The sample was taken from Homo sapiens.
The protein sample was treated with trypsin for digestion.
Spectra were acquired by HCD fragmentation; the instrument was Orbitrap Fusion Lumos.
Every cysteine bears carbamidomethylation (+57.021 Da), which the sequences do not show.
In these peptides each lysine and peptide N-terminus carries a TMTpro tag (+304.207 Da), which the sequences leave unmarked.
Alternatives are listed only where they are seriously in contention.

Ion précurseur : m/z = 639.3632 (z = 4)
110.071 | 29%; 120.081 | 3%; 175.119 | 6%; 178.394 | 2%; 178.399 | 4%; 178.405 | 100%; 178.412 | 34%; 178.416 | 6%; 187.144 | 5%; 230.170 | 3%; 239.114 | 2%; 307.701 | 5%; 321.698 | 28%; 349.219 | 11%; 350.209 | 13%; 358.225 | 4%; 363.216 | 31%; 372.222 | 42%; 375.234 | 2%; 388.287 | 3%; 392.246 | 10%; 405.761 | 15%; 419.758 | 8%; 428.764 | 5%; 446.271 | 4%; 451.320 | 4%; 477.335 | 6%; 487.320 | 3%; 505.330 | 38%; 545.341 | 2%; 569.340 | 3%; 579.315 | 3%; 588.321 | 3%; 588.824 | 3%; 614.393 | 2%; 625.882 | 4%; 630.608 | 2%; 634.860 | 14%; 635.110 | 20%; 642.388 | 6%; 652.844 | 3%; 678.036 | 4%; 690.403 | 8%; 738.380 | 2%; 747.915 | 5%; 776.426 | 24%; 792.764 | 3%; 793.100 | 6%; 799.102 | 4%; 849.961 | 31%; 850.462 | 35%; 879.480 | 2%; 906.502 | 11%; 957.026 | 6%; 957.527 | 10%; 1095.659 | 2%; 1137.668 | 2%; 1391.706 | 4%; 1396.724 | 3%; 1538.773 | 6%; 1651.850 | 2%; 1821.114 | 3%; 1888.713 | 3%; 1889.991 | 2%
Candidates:
  SLHTLFGDELCKVASLR (99%)
Molecular formula: C101[13C]14H190N26[15N]4O32S; Calculated mass: 2553.4234 Da; Intensity explained: 62%; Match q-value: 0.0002; Species: Bos taurus; Observed mass: 2553.424 Da; Order not shown by the fragments: C11-K12, S15-L16
Fragment ions: b4++ = 372.222; b2+ = 505.330; y12++ isotope = 850.462; y12++ = 849.961; b4-H2O++ = 363.216; imm. H = 110.071; b3++ = 321.698; y11++ = 776.426; parent-NH3++++ = 635.110; parent-H2O++++ = 634.860; y13++ = 906.502; y14++ isotope = 957.527; b1+ = 392.246; y9++ = 690.403; b5-H2O++ = 419.758; y1+ = 175.119; y14++ = 957.026; a2+ = 477.335; b3+ = 642.388; b5++ = 428.764; y10++ = 747.915; y4+ = 446.271; y8++ = 625.882; b8-H2O++ = 579.315; b9++ = 652.844; b2-H2O+ = 487.320; y7++ = 569.340; imm. F = 120.081; b8++ isotope = 588.824; b8++ = 588.321; y7+ = 1137.668; y5+ = 545.341; y3+ = 375.234; int HT = 239.114; a3+ = 614.393